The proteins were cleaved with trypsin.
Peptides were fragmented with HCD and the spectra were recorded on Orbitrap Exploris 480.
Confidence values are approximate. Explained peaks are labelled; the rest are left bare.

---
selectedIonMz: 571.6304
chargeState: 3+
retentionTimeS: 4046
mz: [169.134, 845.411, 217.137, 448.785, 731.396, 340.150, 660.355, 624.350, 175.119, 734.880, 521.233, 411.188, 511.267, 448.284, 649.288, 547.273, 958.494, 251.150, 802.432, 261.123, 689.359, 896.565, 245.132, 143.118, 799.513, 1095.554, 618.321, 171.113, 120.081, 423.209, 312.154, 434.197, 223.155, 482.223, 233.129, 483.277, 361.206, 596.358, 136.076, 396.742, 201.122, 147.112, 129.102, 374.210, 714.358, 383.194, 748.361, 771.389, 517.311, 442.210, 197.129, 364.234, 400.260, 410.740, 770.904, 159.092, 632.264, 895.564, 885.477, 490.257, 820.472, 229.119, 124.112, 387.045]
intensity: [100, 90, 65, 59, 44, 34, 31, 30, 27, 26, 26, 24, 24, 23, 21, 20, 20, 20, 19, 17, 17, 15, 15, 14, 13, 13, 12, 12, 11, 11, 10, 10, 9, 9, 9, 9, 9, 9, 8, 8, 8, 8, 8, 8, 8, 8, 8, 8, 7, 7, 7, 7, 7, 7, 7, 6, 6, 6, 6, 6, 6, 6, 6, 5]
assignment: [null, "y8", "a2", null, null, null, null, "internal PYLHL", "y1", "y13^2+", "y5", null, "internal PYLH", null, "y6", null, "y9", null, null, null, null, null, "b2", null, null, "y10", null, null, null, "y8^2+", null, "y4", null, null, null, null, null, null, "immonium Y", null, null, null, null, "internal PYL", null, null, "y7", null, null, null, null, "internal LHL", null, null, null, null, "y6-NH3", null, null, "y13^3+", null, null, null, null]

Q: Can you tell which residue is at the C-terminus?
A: Arginine, R.

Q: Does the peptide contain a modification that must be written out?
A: No reportable modification.

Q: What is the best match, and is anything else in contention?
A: LMPYLHLPVQSGSDR (0.99)